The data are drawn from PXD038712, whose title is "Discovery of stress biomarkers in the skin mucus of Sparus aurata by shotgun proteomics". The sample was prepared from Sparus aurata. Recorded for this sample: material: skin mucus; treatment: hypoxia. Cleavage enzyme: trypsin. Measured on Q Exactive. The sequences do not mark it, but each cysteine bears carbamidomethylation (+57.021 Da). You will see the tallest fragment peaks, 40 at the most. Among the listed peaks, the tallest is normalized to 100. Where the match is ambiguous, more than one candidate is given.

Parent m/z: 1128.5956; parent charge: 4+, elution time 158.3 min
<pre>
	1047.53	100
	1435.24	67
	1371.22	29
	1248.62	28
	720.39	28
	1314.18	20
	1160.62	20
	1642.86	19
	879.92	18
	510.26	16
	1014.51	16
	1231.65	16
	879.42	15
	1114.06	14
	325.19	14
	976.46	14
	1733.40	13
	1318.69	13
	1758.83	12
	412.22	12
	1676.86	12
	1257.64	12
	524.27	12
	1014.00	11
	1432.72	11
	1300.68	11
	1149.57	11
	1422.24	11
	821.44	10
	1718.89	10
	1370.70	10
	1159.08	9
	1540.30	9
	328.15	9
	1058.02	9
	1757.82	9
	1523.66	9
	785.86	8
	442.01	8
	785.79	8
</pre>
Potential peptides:
* FYVEGLRFPDRDFDGLVSISLSLLEPINSALPETPIFTDK: 90%
PTMs: none; Formula: C209H320N48O63; Monoisotopic mass: 4510.3312 Da; Bonds covered: 15 of 39; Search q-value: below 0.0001; Order taken from the database: F1-D14, G15-V17, S18-I19, S20-S22, P26-I27, P32-E33, P35-I36, F37-K40
Fragment annotation:
<pre>
	1047.53	100 y(9)
	1435.24	67 b(25)++
	1371.22	29 ?
	1248.62	28 b(22)-H2O++
	720.39	28 y(6)
	1314.18	20 b(23)++
	1160.62	20 y(10)
	1642.86	19 y(15)
	879.92	18 b(14)++ iso1
	510.26	16 y(4)
	1014.51	16 b(17)++ iso1
	1231.65	16 y(11)
	879.42	15 b(14)++
	1114.06	14 b(19)++
	325.19	14 internal PIN
	976.46	14 ?
	1733.40	13 ?
	1318.69	13 y(12)
	1758.83	12 b(14) iso1
	412.22	12 internal PINS
	1676.86	12 ?
	1257.64	12 b(22)++
	524.27	12 y(9)++
	1014.00	11 b(17)++
	1432.72	11 y(13)
	1300.68	11 y(12)-H2O
	1149.57	11 ?
	1422.24	11 ?
	821.44	10 y(7)
	1718.89	10 ?
	1370.70	10 b(24)++
	1159.08	9 ?
	1540.30	9 b(27)++
	328.15	9 internal PET
	1058.02	9 ?
	1757.82	9 b(14)
	1523.66	9 ?
	785.86	8 ?
	442.01	8 ?
	785.79	8 ?
</pre>